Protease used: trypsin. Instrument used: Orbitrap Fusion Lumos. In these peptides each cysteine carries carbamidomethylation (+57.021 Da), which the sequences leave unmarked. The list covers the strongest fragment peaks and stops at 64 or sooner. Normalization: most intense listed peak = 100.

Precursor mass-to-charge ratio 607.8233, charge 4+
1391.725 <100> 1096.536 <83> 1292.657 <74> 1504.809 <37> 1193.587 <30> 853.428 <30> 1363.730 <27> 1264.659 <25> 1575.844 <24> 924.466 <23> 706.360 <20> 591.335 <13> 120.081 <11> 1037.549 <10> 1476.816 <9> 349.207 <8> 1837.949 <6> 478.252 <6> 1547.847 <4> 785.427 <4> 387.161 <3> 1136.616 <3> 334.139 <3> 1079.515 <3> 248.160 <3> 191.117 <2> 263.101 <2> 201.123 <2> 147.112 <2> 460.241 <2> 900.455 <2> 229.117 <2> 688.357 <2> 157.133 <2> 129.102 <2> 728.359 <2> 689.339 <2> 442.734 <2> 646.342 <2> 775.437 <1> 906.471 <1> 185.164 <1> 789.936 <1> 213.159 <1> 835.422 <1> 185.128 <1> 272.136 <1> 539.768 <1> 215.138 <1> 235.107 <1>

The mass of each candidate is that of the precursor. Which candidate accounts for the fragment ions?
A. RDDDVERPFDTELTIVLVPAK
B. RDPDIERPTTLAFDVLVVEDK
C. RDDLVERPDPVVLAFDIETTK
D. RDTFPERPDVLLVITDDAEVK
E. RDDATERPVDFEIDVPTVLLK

Best fit: C

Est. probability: 99%
Fragment matches: 1391.725 = b12, 1096.536 = b9, 1292.657 = b11, 1504.809 = b13, 1193.587 = b10, 853.428 = y7, 1363.730 = a12, 1264.659 = a11, 1575.844 = b14, 924.466 = y8, 706.360 = y6, 591.335 = y5, 120.081 = immonium F, 1037.549 = y9, 1476.816 = a13, 349.207 = y3, 1837.949 = b16, 478.252 = y4, 1547.847 = a14, 387.161 = b3, 1136.616 = y10, 334.139 = internal AFD, 1079.515 = b9-NH3, 248.160 = y2, 263.101 = internal FD, 201.123 = internal DL-CO, 147.112 = y1, 460.241 = y4-H2O, 229.117 = internal DL, 157.133 = internal LA-CO, 129.102 = y1-H2O, 728.359 = b6, 689.339 = y6-NH3, 442.734 = b7 2+, 185.164 = internal LV-CO, 213.159 = internal LV, 835.422 = y7-H2O, 185.128 = internal LA, 272.136 = b2, 539.768 = b9-H2O 2+, 235.107 = internal FD-CO